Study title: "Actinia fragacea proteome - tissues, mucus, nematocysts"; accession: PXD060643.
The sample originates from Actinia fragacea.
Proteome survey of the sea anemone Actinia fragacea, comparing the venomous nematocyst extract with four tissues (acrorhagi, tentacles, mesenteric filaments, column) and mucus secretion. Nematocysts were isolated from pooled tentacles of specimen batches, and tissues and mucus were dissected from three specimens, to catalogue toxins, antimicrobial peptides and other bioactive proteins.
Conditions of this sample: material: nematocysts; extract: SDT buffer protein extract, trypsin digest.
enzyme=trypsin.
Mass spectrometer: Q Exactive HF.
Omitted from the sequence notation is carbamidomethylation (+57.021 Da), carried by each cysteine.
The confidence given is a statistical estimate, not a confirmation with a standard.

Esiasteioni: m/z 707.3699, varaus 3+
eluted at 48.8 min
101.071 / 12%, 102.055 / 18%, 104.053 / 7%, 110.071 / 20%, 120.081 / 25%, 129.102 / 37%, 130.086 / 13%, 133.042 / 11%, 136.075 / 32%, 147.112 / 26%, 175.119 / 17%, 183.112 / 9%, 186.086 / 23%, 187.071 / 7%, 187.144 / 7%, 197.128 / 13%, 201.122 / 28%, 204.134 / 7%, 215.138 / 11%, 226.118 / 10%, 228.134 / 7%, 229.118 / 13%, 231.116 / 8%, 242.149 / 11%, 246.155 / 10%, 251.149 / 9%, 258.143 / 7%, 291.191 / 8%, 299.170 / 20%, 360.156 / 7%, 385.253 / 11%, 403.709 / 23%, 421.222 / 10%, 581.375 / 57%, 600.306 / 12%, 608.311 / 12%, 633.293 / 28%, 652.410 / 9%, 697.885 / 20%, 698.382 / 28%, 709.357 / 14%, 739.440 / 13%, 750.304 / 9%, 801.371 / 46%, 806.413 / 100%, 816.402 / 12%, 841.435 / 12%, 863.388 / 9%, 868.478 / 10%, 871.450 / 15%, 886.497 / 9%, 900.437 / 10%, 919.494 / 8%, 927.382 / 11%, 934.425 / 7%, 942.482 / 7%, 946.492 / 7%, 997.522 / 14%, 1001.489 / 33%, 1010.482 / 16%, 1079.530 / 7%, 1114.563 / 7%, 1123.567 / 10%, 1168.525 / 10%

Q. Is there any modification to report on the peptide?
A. No modification to report.

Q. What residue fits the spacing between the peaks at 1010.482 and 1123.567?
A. The gap is 113.085, which matches leucine or isoleucine (L/I), residue mass 113.084.

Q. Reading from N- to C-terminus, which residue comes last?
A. Arginine [R].

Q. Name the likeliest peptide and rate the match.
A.
  DLQSRPPDTIEESAPVPIR: 0.99

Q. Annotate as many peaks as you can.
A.
175.119: y_1
385.253: y_3
581.375: y_5
291.191: y_5^2
652.410: y_6
739.440: y_7
868.478: y_8
997.522: y_9
946.492: y_17^2
229.118: b_2
600.306: b_5
1010.482: b_9
1123.567: b_10
201.122: a_2
101.071: immonium Q
102.055: immonium E

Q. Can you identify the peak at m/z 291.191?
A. m/z 291.191 corresponds to y_5^2, i.e. the last 5 residues (PVPIR), charge 2+.